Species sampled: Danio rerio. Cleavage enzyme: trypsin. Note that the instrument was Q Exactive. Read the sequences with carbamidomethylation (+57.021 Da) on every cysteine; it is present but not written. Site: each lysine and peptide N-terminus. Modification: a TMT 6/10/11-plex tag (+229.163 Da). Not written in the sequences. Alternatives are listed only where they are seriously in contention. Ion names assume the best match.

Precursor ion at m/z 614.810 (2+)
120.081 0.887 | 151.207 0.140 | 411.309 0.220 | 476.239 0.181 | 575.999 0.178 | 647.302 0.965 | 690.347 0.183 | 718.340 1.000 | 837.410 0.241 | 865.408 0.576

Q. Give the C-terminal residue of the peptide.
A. F = phenylalanine.

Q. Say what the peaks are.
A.
mz,ion
476.239,b2
647.302,b4
718.340,b5
865.408,b6
690.347,a5
837.410,a6
120.081,imm. F

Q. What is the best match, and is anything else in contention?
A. MDGNAFVVF
Estimated confidence: very high

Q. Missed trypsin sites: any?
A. No site was missed.